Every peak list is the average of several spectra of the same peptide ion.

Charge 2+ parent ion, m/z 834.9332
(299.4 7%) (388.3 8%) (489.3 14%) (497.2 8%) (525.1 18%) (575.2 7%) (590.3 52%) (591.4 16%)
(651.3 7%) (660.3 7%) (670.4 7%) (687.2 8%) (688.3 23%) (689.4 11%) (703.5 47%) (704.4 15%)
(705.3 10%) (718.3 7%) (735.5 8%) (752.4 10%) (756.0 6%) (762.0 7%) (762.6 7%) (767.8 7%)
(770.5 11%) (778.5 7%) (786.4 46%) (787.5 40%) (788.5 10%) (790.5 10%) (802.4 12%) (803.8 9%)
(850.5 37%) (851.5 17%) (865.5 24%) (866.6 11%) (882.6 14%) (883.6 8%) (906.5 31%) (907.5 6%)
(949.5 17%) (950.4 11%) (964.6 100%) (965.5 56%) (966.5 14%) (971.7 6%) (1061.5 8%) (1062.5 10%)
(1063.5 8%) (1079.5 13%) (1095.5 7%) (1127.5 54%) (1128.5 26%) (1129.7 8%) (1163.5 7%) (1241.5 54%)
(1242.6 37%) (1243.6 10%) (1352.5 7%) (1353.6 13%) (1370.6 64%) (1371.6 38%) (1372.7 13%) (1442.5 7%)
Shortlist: {"GAGIENYNFITTAGLK": "99%"}
Elemental formula: C75H117N19O24
Peak identities:
(299.4 7%)(unknown) (388.3 8%)(y4) (489.3 14%)(y5) (497.2 8%)(unknown) (525.1 18%)(b6-NH3) (575.2 7%)(unknown) (590.3 52%)(y6) (591.4 16%)(y6 isotope)
(651.3 7%)(unknown) (660.3 7%)(unknown) (670.4 7%)(unknown) (687.2 8%)(b7-H2O) (688.3 23%)(b7-NH3) (689.4 11%)(b7-NH3 isotope) (703.5 47%)(y7) (704.4 15%)(y7 isotope)
(705.3 10%)(unknown) (718.3 7%)(unknown) (735.5 8%)(unknown) (752.4 10%)(unknown) (756.0 6%)(unknown) (762.0 7%)(unknown) (762.6 7%)(unknown) (767.8 7%)(unknown)
(770.5 11%)(unknown) (778.5 7%)(unknown) (786.4 46%)(unknown) (787.5 40%)(unknown) (788.5 10%)(unknown) (790.5 10%)(unknown) (802.4 12%)(b8-NH3) (803.8 9%)(unknown)
(850.5 37%)(y8) (851.5 17%)(y8 isotope) (865.5 24%)(unknown) (866.6 11%)(unknown) (882.6 14%)(unknown) (883.6 8%)(unknown) (906.5 31%)(unknown) (907.5 6%)(unknown)
(949.5 17%)(b9-NH3) (950.4 11%)(b9-NH3 isotope) (964.6 100%)(y9) (965.5 56%)(y9 isotope) (966.5 14%)(unknown) (971.7 6%)(unknown) (1061.5 8%)(b10-H2O) (1062.5 10%)(b10-NH3)
(1063.5 8%)(b10-NH3 isotope) (1079.5 13%)(b10) (1095.5 7%)(unknown) (1127.5 54%)(y10) (1128.5 26%)(y10 isotope) (1129.7 8%)(unknown) (1163.5 7%)(b11-NH3) (1241.5 54%)(y11)
(1242.6 37%)(y11 isotope) (1243.6 10%)(unknown) (1352.5 7%)(unknown) (1353.6 13%)(y12-NH3) (1370.6 64%)(y12) (1371.6 38%)(y12 isotope) (1372.7 13%)(unknown) (1442.5 7%)(unknown)

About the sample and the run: Sample source (organism): Escherichia coli. Fragmentation = CID. Fragment masses are of low resolution, good to about 0.5 m/z.